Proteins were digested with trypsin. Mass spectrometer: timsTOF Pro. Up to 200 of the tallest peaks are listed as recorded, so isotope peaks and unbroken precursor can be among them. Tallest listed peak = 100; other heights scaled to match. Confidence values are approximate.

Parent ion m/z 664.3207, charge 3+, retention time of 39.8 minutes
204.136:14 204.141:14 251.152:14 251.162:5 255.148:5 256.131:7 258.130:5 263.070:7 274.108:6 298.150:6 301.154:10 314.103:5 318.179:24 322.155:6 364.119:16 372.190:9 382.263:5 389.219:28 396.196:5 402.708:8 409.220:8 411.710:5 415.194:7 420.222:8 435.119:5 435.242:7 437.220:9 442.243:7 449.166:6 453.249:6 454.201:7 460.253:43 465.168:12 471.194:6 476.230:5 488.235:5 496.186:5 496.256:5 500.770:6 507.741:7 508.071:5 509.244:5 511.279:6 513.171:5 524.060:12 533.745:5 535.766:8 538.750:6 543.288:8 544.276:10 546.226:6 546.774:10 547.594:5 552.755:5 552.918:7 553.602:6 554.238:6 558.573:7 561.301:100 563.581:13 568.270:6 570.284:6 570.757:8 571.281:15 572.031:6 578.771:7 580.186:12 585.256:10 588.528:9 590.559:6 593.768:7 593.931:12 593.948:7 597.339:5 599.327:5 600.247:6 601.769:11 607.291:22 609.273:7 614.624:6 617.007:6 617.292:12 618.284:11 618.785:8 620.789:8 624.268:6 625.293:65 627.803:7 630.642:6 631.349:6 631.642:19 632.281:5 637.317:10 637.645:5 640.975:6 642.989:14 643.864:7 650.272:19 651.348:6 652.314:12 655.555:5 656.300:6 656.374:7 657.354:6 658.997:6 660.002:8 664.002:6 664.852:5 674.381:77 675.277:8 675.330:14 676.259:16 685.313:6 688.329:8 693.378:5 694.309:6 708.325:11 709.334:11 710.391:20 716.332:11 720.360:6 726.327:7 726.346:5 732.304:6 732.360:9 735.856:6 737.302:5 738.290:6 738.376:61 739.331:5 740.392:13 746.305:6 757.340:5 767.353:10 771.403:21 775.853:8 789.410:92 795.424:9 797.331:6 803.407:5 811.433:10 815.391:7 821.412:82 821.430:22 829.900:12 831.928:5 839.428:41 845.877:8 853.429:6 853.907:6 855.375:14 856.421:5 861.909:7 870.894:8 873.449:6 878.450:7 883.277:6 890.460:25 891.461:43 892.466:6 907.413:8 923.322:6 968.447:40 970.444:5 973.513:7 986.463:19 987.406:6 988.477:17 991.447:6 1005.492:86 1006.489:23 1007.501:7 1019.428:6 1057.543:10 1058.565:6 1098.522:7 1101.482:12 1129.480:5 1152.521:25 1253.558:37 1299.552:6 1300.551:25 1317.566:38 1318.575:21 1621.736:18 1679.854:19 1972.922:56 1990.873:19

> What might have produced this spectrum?
LHTTGDLTM[+15.9949]DTDLTAANGK [very high, 99%]

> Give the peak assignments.
y6 (561.301) | y8 (789.410) | y10 (1005.492) | b8-H2O (821.412) | y7 (674.381) | b6 (625.293) | b7 (738.376) | y5 (460.253) | b8 (839.428) | b9-H2O (968.447) | b12 (1317.566) | y12 (1253.558) | y4 (389.219) | y11 (1152.521) | y9 (890.460) | y3 (318.179) | y10 M+1 (1006.489) | b6-H2O (607.291) | b12 M+1 (1318.575) | y8-H2O (771.403) | b12-H2O++ (650.272) | b9 (986.463) | y16-H2O (1621.736) | y10-NH3 (988.477) | internal-TM[+15.9949]D (364.119) | b2 (251.152) | precursor-CH4SO+++ (642.989) | y13-NH3++ (675.330) | y2 (204.136) | b10 (1101.482) | internal-TM[+15.9949]DT (465.168) | y12-H2O++ (618.284) | b11++ (601.769) | y3-NH3 (301.154) | a8 (811.433) | y6-NH3 (544.276) | y4-NH3 (372.190) | y9-NH3++ (437.220) | y6-H2O (543.288) | b8++ (420.222) | y12-H2O++ M+1 (618.785) | y17++ (870.894) | y10 M+2 (1007.501) | b4-H2O (435.242) | y7-H2O (656.374) | y17-H2O++ (861.909) | internal-M[+15.9949]D (263.070) | y9-NH3 (873.449) | b4 (453.249) | b12-H2O (1299.552) | b7-H2O (720.360) | y7-NH3 (657.354) | b14-H2O++ (757.340)